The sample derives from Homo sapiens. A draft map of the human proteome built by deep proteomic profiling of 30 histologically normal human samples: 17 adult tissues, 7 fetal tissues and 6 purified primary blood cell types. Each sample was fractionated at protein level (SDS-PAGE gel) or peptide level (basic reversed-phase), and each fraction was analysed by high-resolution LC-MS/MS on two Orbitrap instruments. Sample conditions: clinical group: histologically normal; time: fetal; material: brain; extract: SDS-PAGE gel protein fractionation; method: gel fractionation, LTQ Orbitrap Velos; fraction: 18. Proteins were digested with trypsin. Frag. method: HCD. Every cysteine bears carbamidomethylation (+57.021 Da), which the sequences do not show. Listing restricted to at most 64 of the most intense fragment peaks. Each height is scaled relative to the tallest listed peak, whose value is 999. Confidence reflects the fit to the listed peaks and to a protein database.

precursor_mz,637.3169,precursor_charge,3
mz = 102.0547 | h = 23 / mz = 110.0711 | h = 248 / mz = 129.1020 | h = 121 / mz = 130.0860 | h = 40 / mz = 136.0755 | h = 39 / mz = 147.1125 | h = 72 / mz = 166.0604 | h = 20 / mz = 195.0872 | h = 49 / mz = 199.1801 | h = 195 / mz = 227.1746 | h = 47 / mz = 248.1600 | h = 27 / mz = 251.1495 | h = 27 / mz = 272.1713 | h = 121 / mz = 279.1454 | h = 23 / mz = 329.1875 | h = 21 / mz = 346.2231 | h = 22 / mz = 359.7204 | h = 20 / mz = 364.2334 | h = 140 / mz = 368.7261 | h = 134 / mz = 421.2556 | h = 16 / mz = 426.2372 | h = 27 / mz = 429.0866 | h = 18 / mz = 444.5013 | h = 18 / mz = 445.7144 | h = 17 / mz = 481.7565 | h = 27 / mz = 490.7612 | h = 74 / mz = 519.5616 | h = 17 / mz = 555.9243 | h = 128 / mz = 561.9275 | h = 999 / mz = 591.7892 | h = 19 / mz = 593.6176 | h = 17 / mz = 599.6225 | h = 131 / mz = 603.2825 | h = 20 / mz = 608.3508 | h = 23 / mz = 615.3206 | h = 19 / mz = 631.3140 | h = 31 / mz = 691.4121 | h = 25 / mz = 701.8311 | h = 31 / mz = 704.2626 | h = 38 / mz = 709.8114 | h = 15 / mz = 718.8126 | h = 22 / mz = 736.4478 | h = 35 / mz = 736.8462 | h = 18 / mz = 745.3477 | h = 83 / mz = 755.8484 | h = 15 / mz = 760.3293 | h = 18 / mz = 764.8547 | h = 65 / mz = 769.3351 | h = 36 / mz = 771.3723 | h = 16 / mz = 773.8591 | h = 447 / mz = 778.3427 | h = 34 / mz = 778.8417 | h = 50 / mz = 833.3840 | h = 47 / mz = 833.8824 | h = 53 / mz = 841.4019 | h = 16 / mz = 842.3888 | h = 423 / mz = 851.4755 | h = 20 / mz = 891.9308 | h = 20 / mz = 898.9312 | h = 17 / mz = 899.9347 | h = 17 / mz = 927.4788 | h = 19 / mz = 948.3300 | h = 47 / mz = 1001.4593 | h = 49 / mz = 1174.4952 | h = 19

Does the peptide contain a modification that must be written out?
No, there is none to report.

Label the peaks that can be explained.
{"102.0547": "imm. E", "110.0711": "imm. H", "129.1020": "y1-H2O", "130.0860": "y1-NH3", "136.0755": "imm. Y", "147.1125": "y1", "195.0872": "int HG", "199.1801": "a2", "227.1746": "b2", "248.1600": "y2", "251.1495": "int IH", "346.2231": "b3-H2O", "359.7204": "y6-H2O(2+)", "364.2334": "b3", "368.7261": "y6(2+)", "421.2556": "b4", "426.2372": "y7(2+)", "481.7565": "y8-H2O(2+)", "490.7612": "y8(2+)", "561.9275": "y15(3+)", "591.7892": "y10(2+)", "599.6225": "y16(3+)", "608.3508": "y5", "631.3140": "prec-H2O(3+)", "701.8311": "y12(2+)", "736.4478": "y6", "745.3477": "y13(2+)", "764.8547": "y14-H2O(2+)", "773.8591": "y14(2+)", "833.3840": "y15-H2O(2+)", "833.8824": "y15-NH3(2+)", "842.3888": "y15(2+)", "851.4755": "y7", "898.9312": "y16(2+)", "1174.4952": "b11"}

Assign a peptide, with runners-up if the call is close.
IIHGSGYSDEDKRGFTK
Reliability: very strong